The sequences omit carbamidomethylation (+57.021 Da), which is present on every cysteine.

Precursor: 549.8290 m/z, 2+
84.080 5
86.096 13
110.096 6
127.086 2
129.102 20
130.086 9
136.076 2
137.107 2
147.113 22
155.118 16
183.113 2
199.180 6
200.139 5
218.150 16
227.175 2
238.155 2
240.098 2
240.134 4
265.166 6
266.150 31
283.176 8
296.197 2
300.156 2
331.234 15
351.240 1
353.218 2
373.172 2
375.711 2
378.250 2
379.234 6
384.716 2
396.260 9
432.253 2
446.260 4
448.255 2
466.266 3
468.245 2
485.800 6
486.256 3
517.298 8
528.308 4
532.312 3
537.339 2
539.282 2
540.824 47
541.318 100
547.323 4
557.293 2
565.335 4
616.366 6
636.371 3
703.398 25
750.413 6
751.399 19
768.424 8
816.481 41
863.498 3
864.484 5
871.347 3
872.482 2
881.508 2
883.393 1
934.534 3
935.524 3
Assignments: 84.080 = immonium K-NH3 | 86.096 = immonium L/I | 127.086 = a(1) | 129.102 = y(1)-H2O | 130.086 = y(1)-NH3 | 147.113 = y(1) | 200.139 = y(2)-H2O | 218.150 = y(2) | 265.166 = b(2)-H2O | 266.150 = b(2)-NH3 | 283.176 = b(2) | 300.156 = int(ADL) | 331.234 = y(3) | 373.172 = int(SVAD) | 375.711 = b(7)-H2O²⁺ | 378.250 = b(3)-H2O | 379.234 = b(3)-NH3 | 384.716 = b(7)²⁺ | 396.260 = b(3) | 432.253 = b(8)-H2O²⁺ | 446.260 = y(4) | 466.266 = b(4)-NH3 | 517.298 = y(5) | 540.824 = prec-H2O²⁺ | 541.318 = prec-NH3²⁺ | 565.335 = b(5)-NH3 | 616.366 = y(6) | 636.371 = b(6)-NH3 | 703.398 = y(7) | 750.413 = b(7)-H2O | 751.399 = b(7)-NH3 | 768.424 = b(7) | 816.481 = y(8) | 863.498 = b(8)-H2O | 864.484 = b(8)-NH3 | 881.508 = b(8) | 934.534 = b(9)-H2O | 935.524 = b(9)-NH3
Best match: (+26.02)-QKLSVADLAK
Posterior probability: 0.60
Precursor neutral mass: 1097.643 Da

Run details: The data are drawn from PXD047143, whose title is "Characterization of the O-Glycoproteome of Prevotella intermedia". Taxon: Prevotella intermedia ATCC 25611 = DSM 20706. Sample details: strain: ATCC 25611. Digested with trypsin. The experiment used Orbitrap Fusion Lumos as its mass spectrometer.